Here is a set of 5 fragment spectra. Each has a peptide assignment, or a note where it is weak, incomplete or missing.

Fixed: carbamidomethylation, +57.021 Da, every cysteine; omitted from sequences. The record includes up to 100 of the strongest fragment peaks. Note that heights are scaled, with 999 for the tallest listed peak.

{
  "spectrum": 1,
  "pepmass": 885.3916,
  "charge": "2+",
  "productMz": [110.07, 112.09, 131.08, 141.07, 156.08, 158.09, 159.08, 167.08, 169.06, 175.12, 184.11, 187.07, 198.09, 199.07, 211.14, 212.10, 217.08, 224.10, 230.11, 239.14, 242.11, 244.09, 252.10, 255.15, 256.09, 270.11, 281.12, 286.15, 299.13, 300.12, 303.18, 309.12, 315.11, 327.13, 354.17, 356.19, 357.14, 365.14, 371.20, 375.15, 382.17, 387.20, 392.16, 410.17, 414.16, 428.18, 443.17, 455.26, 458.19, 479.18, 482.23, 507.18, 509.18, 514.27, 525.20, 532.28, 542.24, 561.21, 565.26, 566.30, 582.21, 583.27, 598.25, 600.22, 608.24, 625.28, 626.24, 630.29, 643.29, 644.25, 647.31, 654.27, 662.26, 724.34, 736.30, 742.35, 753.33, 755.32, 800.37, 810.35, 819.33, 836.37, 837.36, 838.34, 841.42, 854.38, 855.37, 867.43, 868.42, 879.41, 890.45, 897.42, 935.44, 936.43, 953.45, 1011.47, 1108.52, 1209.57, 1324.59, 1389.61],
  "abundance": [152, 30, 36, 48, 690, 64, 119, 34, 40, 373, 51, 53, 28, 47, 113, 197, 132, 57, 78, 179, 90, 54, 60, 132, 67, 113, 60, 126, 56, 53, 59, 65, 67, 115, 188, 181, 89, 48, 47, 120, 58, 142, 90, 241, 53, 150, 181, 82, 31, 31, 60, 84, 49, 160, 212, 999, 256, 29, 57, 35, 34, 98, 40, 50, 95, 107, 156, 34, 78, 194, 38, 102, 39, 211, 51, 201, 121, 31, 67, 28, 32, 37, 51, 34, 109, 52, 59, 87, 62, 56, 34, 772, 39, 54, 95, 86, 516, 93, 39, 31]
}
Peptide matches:
#1 EGTGTDTPNPGCQVTVH - 99%
Mass error: +0.0 ppm; Matched intensity: 40%; Measured neutral mass: 1768.769 Da
Interpreted peaks: 110.07 [imm(H)]; 156.08 [y_1]; 159.08 [a_2]; 169.06 [b_2-H2O]; 187.07 [b_2]; 255.15 [y_2]; 270.11 [b_3-H2O]; 315.11 [internal-PGC]; 327.13 [b_4-H2O]; 356.19 [y_3]; 375.15 [internal-TGTD]; 428.18 [b_5-H2O]; 443.17 [internal-PGCQ]; 455.26 [y_4]; 542.24 [internal-PGCQV]; 561.21 [b_6]; 643.29 [internal-PGCQVT]; 644.25 [b_7-H2O]; 654.27 [internal-PNPGCQ]; 662.26 [b_7]; 800.37 [y_7]; 879.41 [y_8-H2O]; 897.42 [y_8]; 1011.47 [y_9]; 1108.52 [y_10]; 1209.57 [y_11]; 1324.59 [y_12]

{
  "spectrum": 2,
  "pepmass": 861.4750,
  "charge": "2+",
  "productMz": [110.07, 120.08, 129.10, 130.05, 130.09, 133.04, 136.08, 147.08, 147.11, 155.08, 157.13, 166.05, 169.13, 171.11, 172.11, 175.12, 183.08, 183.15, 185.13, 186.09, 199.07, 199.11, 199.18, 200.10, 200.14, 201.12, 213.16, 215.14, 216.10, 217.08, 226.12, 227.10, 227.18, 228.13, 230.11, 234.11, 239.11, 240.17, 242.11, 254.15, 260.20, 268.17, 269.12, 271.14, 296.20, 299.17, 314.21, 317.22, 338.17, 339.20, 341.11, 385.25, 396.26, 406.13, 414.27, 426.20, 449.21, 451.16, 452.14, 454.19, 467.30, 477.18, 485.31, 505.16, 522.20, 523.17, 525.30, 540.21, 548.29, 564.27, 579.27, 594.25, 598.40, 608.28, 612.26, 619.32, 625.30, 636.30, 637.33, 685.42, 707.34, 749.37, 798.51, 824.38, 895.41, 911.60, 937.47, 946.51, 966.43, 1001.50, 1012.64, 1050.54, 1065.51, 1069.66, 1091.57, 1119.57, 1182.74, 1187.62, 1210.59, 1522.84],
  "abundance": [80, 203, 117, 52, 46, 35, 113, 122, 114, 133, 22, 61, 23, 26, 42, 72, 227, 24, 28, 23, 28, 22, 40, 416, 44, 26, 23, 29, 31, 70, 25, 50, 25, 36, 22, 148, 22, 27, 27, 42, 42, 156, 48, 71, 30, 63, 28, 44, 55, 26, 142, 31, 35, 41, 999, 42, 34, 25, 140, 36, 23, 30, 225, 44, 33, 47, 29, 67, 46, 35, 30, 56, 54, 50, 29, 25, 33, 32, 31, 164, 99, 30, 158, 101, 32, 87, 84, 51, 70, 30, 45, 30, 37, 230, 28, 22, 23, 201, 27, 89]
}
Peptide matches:
#1 AQAN(-nh3)GDIGTIISLAPGLK - 70%
#2 none of these - 30%
Measured neutral mass: 1720.935 Da
Interpreted peaks: 129.10 [y_1-H2O]; 130.09 [y_1-NH3]; 147.11 [y_1]; 155.08 [internal-PG]; 157.13 [internal-LA-CO]; 171.11 [internal-IG]; 172.11 [a_2]; 183.08 [b_2-NH3]; 185.13 [internal-LA]; 199.18 [internal-II-CO]; 200.10 [b_2]; 201.12 [internal-IS]; 215.14 [internal-TI]; 226.12 [internal-APG]; 227.18 [internal-II]; 260.20 [y_2]; 268.17 [internal-PGL]; 271.14 [b_3]; 296.20 [internal-IIS-H2O]; 314.21 [internal-IIS]; 317.22 [y_3]; 339.20 [internal-LAPG]; 341.11 [internal-AN(-nh3)GD]; 385.25 [internal-IGTI]; 396.26 [y_4-H2O]; 414.27 [y_4]; 485.31 [y_5]; 522.20 [b_6-H2O]; 540.21 [b_6]; 598.40 [y_6]; 685.42 [y_7]; 798.51 [y_8]; 911.60 [y_9]; 1012.64 [y_10]; 1069.66 [y_11]; 1182.74 [y_12]; 1522.84 [y_16]

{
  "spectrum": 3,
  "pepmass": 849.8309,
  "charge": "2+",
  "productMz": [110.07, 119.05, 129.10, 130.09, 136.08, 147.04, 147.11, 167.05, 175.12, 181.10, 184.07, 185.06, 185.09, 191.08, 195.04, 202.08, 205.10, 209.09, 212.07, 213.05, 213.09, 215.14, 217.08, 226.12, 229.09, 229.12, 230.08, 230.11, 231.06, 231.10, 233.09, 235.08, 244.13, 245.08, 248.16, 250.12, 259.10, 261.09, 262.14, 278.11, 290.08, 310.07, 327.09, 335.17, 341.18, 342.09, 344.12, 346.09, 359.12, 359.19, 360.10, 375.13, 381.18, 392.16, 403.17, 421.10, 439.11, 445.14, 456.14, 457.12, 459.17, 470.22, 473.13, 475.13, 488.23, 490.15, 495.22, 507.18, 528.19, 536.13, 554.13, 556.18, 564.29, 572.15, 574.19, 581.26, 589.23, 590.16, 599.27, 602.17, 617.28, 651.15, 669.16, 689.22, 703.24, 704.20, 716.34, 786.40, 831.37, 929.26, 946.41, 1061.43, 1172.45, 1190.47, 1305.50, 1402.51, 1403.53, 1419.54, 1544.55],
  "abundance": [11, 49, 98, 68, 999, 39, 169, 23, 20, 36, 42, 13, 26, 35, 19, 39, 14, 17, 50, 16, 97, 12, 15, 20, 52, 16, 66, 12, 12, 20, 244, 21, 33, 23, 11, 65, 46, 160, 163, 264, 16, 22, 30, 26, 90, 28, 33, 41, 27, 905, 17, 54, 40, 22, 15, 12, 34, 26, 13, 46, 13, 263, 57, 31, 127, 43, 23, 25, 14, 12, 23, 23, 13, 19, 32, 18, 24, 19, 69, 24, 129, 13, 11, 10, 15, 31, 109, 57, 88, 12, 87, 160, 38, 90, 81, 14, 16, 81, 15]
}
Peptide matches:
#1 YNNDEDDDVEEPDK via the M+2 peak - 99%
Matched intensity: 75%; Measured neutral mass: 1697.647 Da (M+2 peak)
Interpreted peaks: 129.10 [y_1-H2O]; 130.09 [y_1-NH3]; 136.08 [imm(Y)]; 147.11 [y_1]; 185.09 [internal-PD-CO]; 202.08 [internal-ND-CO]; 213.09 [internal-PD]; 217.08 [internal-DE-CO]; 229.09 [internal-NN]; 229.12 [internal-VE]; 230.08 [internal-ND]; 231.06 [internal-DD]; 244.13 [y_2-H2O]; 245.08 [internal-DE]; 250.12 [a_2]; 261.09 [b_2-NH3]; 262.14 [y_2]; 278.11 [b_2]; 341.18 [y_3-H2O]; 346.09 [internal-DDD]; 359.12 [internal-NDE]; 359.19 [y_3]; 375.13 [b_3-NH3]; 392.16 [b_3]; 459.17 [internal-DDVE]; 470.22 [y_4-H2O]; 475.13 [internal-DEDD]; 488.23 [y_4]; 490.15 [b_4-NH3]; 507.18 [b_4]; 599.27 [y_5-H2O]; 617.28 [y_5]; 716.34 [y_6]; 831.37 [y_7]; 946.41 [y_8]; 1061.43 [y_9]; 1172.45 [y_10-H2O]; 1190.47 [y_10]; 1305.50 [y_11]; 1402.51 [y_12-NH3]; 1419.54 [y_12]

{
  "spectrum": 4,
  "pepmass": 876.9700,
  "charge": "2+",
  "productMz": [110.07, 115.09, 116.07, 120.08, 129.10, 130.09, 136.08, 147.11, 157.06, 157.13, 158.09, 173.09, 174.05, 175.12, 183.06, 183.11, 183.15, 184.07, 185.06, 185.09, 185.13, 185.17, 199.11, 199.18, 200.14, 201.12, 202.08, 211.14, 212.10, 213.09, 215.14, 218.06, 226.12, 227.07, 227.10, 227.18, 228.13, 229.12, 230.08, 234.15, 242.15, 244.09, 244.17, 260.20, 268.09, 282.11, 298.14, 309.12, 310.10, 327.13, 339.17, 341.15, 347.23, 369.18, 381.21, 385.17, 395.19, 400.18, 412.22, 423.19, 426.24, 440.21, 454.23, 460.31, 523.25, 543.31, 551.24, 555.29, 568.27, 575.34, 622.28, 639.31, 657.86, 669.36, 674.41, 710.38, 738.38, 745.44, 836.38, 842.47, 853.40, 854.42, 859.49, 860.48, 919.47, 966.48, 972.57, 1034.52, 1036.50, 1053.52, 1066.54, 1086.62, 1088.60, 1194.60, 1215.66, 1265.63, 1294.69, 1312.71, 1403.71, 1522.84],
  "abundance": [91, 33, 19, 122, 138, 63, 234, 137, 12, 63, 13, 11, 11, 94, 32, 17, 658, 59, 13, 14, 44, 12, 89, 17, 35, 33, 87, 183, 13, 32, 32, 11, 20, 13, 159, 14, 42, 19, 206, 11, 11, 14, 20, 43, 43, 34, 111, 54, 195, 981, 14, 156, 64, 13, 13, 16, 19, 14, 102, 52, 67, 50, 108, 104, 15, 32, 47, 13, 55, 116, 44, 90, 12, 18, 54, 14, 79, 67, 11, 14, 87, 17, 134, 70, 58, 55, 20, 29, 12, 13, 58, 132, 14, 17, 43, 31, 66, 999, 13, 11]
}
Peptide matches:
#1 NDPIPENINAVDLSLK via the M+1 peak - 90%
Matched intensity: 73%; Measured neutral mass: 1751.925 Da (M+1 peak)
Interpreted peaks: 129.10 [y_1-H2O]; 130.09 [y_1-NH3]; 147.11 [y_1]; 183.11 [internal-LS-H2O]; 183.15 [internal-PI-CO]; 185.09 [internal-DP-CO]; 199.11 [internal-PE-CO]; 200.14 [internal-NI-CO]; 201.12 [internal-LS]; 202.08 [a_2]; 211.14 [internal-PI]; 213.09 [internal-DP]; 227.10 [internal-PE]; 228.13 [internal-NI]; 229.12 [internal-DL]; 230.08 [b_2]; 244.09 [internal-EN]; 260.20 [y_2]; 309.12 [b_3-H2O]; 310.10 [b_3-NH3]; 327.13 [b_3]; 341.15 [internal-PEN]; 347.23 [y_3]; 400.18 [internal-NAVD]; 412.22 [a_4]; 423.19 [b_4-NH3]; 440.21 [b_4]; 454.23 [internal-IPEN]; 460.31 [y_4]; 568.27 [internal-PENIN]; 575.34 [y_5]; 639.31 [internal-PENINA]; 674.41 [y_6]; 745.44 [y_7]; 842.47 [y_8-NH3]; 859.49 [y_8]; 972.57 [y_9]; 1086.62 [y_10]; 1215.66 [y_11]; 1294.69 [y_12-H2O]; 1312.71 [y_12]; 1522.84 [y_14]

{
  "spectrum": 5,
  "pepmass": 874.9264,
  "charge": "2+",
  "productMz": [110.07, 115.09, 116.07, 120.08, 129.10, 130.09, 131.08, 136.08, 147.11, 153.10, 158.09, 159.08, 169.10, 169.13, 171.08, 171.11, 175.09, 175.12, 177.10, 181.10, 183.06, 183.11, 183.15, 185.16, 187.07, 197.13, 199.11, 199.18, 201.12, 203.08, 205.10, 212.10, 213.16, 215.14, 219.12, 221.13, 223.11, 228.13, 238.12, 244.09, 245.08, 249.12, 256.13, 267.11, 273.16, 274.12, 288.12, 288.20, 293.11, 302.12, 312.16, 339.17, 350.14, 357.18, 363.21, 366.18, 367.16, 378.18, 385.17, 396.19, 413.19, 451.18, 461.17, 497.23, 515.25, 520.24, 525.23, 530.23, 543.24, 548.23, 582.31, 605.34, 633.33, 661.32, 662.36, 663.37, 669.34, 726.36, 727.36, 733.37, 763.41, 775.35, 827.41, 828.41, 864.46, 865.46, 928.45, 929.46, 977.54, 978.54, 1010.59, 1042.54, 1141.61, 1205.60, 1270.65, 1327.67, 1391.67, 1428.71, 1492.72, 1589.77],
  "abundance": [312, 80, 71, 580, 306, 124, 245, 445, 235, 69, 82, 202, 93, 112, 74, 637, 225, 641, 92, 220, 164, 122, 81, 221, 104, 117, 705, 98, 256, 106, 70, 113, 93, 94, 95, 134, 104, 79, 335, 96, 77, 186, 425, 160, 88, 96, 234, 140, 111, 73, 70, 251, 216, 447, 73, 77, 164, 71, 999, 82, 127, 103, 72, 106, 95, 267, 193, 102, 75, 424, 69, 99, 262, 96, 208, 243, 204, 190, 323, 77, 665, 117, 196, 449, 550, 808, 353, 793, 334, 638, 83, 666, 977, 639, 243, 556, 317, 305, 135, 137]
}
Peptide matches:
#1 SAPTGEYLTTGSFM(ox)IR via the M+2 peak - 99%
Matched intensity: 51%; Measured neutral mass: 1747.838 Da (M+2 peak)
Interpreted peaks: 120.08 [imm(F)]; 131.08 [a_2]; 136.08 [imm(Y)]; 158.09 [y_1-NH3]; 159.08 [b_2]; 175.12 [y_1]; 228.13 [a_3]; 238.12 [b_3-H2O]; 256.13 [b_3]; 288.12 [internal-TGE]; 288.20 [y_2]; 339.17 [b_4-H2O]; 350.14 [internal-GEY]; 357.18 [b_4]; 385.17 [internal-PTGE]; 396.19 [b_5-H2O]; 451.18 [internal-TGEY]; 515.25 [a_6]; 525.23 [b_6-H2O]; 543.24 [b_6]; 548.23 [internal-PTGEY]; 582.31 [y_4]; 605.34 [y_5-CH4SO]; 661.32 [internal-PTGEYL]; 662.36 [y_6-CH4SO]; 663.37 [y_6-CH4SO 13C]; 669.34 [y_5]; 726.36 [y_6]; 727.36 [y_6 13C]; 763.41 [y_7-CH4SO]; 827.41 [y_7]; 828.41 [y_7 13C]; 864.46 [y_8-CH4SO]; 865.46 [y_8-CH4SO 13C]; 928.45 [y_8]; 929.46 [y_8 13C]; 977.54 [y_9-CH4SO]; 978.54 [y_9-CH4SO 13C]

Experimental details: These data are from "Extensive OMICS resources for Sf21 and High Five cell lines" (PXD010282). The study covers Spodoptera frugiperda and Trichoplusia ni. Proteogenomic resource study building genome assemblies and gene predictions for the insect cell lines Sf21 (Spodoptera frugiperda) and High Five (Trichoplusia ni). Deep proteomes of each cell line were acquired to validate predicted genes; there is no experimental treatment. Enzymatic digestion was performed using trypsin. Processing: isotope clusters collapsed and converted to charge 1; other peaks left as measured.